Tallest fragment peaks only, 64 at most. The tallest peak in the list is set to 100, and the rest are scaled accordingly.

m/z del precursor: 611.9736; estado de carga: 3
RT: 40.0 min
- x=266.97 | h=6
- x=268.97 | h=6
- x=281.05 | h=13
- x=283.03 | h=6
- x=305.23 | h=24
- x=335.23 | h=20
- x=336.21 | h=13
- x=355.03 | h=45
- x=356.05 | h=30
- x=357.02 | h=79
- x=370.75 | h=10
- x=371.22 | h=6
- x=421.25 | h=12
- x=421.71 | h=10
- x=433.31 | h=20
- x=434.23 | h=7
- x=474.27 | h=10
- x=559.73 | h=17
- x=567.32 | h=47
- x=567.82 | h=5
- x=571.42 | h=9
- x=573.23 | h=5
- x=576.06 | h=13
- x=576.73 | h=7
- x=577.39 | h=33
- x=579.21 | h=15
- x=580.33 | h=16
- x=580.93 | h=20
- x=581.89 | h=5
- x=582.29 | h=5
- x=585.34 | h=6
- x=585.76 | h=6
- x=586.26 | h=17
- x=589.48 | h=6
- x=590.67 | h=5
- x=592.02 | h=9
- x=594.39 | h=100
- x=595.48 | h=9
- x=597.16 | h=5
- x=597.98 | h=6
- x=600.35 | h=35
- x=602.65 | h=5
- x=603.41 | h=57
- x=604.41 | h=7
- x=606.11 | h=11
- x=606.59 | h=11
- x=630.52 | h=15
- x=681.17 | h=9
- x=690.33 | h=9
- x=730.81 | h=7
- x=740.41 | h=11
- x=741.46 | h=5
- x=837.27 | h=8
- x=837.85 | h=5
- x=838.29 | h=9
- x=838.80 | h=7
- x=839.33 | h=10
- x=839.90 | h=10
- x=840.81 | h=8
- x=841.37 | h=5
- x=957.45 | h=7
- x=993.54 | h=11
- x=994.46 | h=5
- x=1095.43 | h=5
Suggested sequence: (tmtpro)-GAPC(cam)STDTHEVTVR
Estimated probability: 0.99
Mods: a TMTpro tag on the N-terminus and carbamidomethylation on C4
Formula: C69[13C]7H125N21[15N]2O27S
Calculated monoisotopic mass: 1832.9012 Da
Mass error: -1.2 ppm
Share of listed intensity explained: 22%
Measured neutral mass: 1832.899 Da
Order taken from the database: G1-A2, P3-C4, S5-D7, V11-R14
Matched peaks:
370.75	y6++
421.25	y7++
433.31	b2+
434.23	b2+ isotope
474.27	y4+
585.34	y5-H2O+
586.26	y5-NH3+
603.41	y5+
604.41	y5+ isotope
606.11	prec-H2O+++
681.17	b10++
690.33	b4+
740.41	y6+
741.46	y6+ isotope
841.37	y7+
993.54	b7+
994.46	b7+ isotope

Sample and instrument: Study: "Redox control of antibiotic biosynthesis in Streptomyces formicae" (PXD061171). The sample under study is from Streptomyces formicae. Sample conditions: material: whole-cell biomass; medium: SFM agar; time: 5 days growth. Protein cleavage by trypsin. Data were collected with CID fragmentation on Orbitrap Eclipse. Fragments were measured at unit resolution, so match them within 0.5 m/z.